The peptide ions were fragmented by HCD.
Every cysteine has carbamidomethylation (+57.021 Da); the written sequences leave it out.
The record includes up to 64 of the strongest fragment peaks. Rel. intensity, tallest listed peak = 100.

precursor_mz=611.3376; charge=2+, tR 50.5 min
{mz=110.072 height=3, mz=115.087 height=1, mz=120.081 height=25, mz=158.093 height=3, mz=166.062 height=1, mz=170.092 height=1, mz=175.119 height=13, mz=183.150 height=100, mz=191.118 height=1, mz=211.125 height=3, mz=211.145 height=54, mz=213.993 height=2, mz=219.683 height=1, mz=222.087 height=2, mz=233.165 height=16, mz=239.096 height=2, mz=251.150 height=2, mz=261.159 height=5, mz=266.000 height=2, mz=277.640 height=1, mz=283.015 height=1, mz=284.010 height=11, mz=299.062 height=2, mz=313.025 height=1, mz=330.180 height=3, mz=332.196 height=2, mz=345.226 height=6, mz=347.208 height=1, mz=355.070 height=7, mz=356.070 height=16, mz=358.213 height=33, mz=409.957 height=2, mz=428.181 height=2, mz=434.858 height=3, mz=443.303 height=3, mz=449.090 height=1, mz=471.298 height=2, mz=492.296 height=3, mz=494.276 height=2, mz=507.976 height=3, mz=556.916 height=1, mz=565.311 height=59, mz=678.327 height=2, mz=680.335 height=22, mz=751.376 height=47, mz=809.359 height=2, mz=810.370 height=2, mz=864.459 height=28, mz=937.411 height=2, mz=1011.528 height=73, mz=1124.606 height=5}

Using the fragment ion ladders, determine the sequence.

Given a precursor m/z of 611.3376 and a charge of 2+, the neutral mass equals 1220.661 Da.

From a start of water plus a proton (19.018), the y ions read from the C-terminal end:
y1 175.119: +156.101 = R
y3 347.208: +172.089 = a gap that could be A + T
y4 494.276: +147.068 = F
y5 565.311: +71.035 = A
y6 680.335: +115.024 = D
y7 751.376: +71.041 = A
y8 864.459: +113.083 = L/I
y9 1011.528: +147.069 = F
y10 1124.606: +113.078 = L/I
MH+ minus the last y ion: 97.06 = P

We read the b series from the N-terminus, starting from a proton (1.007):
b2 211.145: +210.138 = a gap that could be L/I + P
b3 358.213: +147.068 = F
b4 471.298: +113.085 = L/I

Together the steps give PLFLADAF[172.089 Da]R, with each open stretch written as its mass. I and L are not distinguished.

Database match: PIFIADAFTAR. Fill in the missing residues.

TA weighs 172.085, for the gap of 172.089.
Peptide mass: 1220.655 Da (calculated).

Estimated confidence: almost certain, 99%
Fragment assignments: 175.119 -> y1, 347.208 -> y3, 494.276 -> y4, 565.311 -> y5, 680.335 -> y6, 751.376 -> y7, 864.459 -> y8, 1011.528 -> y9, 1124.606 -> y10, 211.145 -> b2, 358.213 -> b3, 471.298 -> b4, 158.093 -> y1-NH3, 330.180 -> y3-NH3, 183.150 -> a2, 443.303 -> a4, 233.165 -> int IF-CO, 261.159 -> int IF, 332.196 -> int FIA, 120.081 -> imm(F)